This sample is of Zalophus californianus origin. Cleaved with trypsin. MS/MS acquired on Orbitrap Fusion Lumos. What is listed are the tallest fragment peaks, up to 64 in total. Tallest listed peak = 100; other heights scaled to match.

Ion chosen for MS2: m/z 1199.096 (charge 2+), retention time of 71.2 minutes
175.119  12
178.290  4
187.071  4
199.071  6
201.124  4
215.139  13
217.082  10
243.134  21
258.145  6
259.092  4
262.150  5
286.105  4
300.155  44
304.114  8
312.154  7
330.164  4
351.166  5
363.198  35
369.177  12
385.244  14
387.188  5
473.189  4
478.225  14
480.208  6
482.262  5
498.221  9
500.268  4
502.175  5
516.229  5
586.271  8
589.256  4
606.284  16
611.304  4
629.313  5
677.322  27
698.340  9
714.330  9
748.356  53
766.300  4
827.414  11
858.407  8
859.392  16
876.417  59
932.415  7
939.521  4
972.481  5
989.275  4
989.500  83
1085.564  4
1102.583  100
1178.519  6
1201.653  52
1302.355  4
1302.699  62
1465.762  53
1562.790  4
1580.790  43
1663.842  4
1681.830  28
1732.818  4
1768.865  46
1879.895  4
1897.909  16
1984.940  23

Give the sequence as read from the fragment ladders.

The precursor appears at m/z 1199.096 with charge 2+; its neutral mass is 2396.177 Da.

y ladder, read from the C-terminal end, beginning with water plus a proton (19.018):
y1 175.119: +156.101 = R
y2 262.150: +87.031 = S
y3 363.198: +101.048 = T
y4 478.225: +115.027 = D
y5 606.284: +128.059 = Q
y6 677.322: +71.038 = A
y7 748.356: +71.034 = A
y8 876.417: +128.061 = Q
y9 989.500: +113.083 = L/I
y10 1102.583: +113.083 = L/I
y11 1201.653: +99.070 = V
y12 1302.699: +101.046 = T
y13 1465.762: +163.063 = Y
y14 1580.790: +115.028 = D
y15 1681.830: +101.040 = T
y16 1768.865: +87.035 = S
y17 1897.909: +129.044 = E
y18 1984.940: +87.031 = S
Between the last y ion and the whole peptide (MH+): 412.24 = a gap that this step does not resolve

Take a proton (1.007) as the start and read the b series from the N-terminus:
b2 243.134: +242.127 = a mass that would fit E + L/I, or K + N
b3 300.155: +57.021 = G
b5 500.268: +200.113 = a mass that would fit L/I + S, or T + V
b6 629.313: +129.045 = E
b ion 932.415: +303.102 = a gap that this step does not resolve

From b 300.155, y 1984.940 and the neutral mass: 113.10 = L/I

Putting the steps together: <gap 242.127>GLSESTDYTVLLQAAQDTSR. This is not a full sequence. Any L could be I.

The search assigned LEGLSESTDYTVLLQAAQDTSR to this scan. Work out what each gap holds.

LE weighs 242.127, for the gap of 242.127.
Whole peptide: calculated 2396.171 Da, measured 2396.177.

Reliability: 99%
Peak annotations:
y1	175.12
internal EG	187.07
internal SE-H2O	199.07
internal LS	201.12
a2	215.14
internal SE	217.08
b2	243.13
internal GLS	258.15
y2	262.15
internal SES-H2O	286.11
b3	300.16
internal SES	304.11
internal LSE-H2O	312.15
internal LSE	330.16
y3	363.20
internal EGLS	387.19
y4	478.23
b5-H2O	482.26
b5	500.27
y5-NH3	589.26
y5	606.28
b6-H2O	611.30
b6	629.31
y6	677.32
b7-H2O	698.34
y7	748.36
y8-H2O	858.41
y8-NH3	859.39
y8	876.42
b9	932.42
y9-NH3	972.48
y9	989.50
y10-NH3	1085.56
y10	1102.58
b11-H2O	1178.52
y11	1201.65
y12	1302.70
y13	1465.76
y14-H2O	1562.79
y14	1580.79
y15	1681.83
y16	1768.87
y17-H2O	1879.90
y17	1897.91
y18	1984.94